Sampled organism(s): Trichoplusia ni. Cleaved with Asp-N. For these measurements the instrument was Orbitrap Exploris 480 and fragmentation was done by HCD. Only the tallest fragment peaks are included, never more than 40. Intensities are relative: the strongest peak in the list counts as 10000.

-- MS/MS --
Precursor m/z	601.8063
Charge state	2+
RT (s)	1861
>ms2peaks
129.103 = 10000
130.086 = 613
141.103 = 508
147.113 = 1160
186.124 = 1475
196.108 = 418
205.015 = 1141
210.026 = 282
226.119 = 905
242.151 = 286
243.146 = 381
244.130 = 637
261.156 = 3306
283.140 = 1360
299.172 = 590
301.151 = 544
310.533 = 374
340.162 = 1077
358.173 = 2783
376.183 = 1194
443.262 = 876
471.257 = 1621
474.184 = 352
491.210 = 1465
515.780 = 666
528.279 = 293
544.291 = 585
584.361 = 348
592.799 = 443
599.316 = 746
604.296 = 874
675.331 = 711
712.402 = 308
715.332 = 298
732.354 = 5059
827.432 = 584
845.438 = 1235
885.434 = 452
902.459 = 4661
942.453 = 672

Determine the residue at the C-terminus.
K (lysine).

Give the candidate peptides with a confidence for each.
{"DGKGIGAIDDNK": 0.99}

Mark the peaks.
y1-H2O 129.10, y1-NH3 130.09, y1 147.11, internal GK 186.12, internal IGA 242.15, y2-H2O 243.15, y2-NH3 244.13, y2 261.16, b3-H2O 283.14, internal GIGA 299.17, b3 301.15, b4-H2O 340.16, b4 358.17, y3 376.18, a5 443.26, b5 471.26, y4-NH3 474.18, y4 491.21, y10^2 515.78, b6 528.28, y11^2 544.29, parent-H2O^2 592.80, b7 599.32, y5 604.30, y6 675.33, b8 712.40, y7-NH3 715.33, y7 732.35, b9 827.43, y8 845.44, y9-NH3 885.43, y9 902.46, b10 942.45

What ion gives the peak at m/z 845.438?
m/z 845.438 corresponds to y8, i.e. the last 8 residues (IGAIDDNK), charge 1+.